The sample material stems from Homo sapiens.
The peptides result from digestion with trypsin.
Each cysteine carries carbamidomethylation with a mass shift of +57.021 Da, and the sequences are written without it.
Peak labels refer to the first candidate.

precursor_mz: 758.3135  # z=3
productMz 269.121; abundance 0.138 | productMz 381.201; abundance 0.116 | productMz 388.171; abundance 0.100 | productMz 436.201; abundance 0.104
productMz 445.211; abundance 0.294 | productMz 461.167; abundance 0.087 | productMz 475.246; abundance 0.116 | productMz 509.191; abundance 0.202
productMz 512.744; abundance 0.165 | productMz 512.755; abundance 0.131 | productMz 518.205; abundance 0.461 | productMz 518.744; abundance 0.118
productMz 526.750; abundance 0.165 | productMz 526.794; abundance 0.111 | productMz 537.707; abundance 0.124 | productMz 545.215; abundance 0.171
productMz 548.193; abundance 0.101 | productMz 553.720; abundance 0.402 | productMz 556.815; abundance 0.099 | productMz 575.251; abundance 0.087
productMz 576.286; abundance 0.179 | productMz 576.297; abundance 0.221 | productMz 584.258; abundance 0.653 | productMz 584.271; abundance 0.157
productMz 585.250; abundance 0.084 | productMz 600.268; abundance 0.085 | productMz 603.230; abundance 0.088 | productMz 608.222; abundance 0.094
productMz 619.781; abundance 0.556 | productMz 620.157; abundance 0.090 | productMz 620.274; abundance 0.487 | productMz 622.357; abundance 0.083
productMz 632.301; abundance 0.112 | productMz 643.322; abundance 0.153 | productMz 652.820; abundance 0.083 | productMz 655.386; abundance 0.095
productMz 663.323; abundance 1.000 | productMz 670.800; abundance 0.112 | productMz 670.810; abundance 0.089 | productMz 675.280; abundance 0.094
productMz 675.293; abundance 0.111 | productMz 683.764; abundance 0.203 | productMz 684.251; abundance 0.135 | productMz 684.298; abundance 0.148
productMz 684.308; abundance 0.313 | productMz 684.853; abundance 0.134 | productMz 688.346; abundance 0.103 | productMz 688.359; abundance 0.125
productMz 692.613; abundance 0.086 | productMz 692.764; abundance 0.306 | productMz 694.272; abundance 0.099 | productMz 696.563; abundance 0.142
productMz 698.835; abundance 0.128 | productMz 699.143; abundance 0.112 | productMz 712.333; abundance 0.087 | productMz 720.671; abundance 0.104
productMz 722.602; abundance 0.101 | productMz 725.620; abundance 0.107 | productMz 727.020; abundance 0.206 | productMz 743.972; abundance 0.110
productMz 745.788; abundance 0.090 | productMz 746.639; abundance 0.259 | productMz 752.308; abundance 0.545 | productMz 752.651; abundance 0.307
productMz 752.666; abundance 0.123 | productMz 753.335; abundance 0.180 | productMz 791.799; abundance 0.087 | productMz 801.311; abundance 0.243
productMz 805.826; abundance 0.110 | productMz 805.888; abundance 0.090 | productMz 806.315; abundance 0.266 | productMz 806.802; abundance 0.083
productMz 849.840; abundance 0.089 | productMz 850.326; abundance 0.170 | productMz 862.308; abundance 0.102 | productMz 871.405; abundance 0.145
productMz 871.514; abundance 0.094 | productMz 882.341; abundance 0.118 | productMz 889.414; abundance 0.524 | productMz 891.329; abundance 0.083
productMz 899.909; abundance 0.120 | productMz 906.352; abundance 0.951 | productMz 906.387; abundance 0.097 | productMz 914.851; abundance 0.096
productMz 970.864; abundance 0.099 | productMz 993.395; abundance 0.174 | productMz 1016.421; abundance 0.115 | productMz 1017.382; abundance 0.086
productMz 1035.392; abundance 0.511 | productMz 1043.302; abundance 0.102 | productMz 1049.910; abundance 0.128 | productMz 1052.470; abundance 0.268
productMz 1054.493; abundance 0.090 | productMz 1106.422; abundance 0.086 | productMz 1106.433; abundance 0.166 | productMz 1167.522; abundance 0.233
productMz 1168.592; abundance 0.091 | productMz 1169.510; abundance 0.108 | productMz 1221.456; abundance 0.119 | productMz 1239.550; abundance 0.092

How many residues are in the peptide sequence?
18 residues in total.

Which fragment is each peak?
475.246: y3 +WNR; 576.286: y4 +T; 663.323: y5 +S; 906.352: y6 +Y[Phospho]; 1035.392: y7 +E; 518.205: y7²⁺; 1106.433: y8 +A; 553.720: y8²⁺; 1221.456: y9 +D; 692.764: y10²⁺ +Y; 914.851: y14²⁺; 889.414: b8; 445.211: b8²⁺; 1052.470: b9 +Y; 526.750: b9²⁺; 1167.522: b10 +D; 584.258: b10²⁺; 619.781: b11²⁺ +A; 684.298: b12²⁺ +E; 805.826: b13²⁺ +Y[Phospho]; 1049.910: b17²⁺; 1017.382: y7-H2O; 509.191: y7-H2O²⁺; 545.215: y8-NH3²⁺; 683.764: y10-H2O²⁺; 684.251: y10-NH3²⁺; 791.799: y12-H2O²⁺; 871.405: b8-H2O; 436.201: b8-H2O²⁺; 575.251: b10-H2O²⁺; 675.293: b12-H2O²⁺; 752.308: precursor-H2O³⁺; 752.651: precursor-NH3³⁺

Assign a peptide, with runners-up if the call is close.
GHLHDLSEYDAEY[Phospho]STWNR, 0.99

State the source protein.
Splicing factor, suppressor of white-apricot homolog (SFSWAP, Q12872), residues 78 to 95.

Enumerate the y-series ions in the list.
y3, y4, y5, y6, y7, y8, y9, y10 and y14.

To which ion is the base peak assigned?
At m/z 663.323 the ion is y5, which denotes the last 5 residues (STWNR), charge 1+.

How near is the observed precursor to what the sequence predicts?
theoretical_mz=758.3147; error=-1.6 ppm.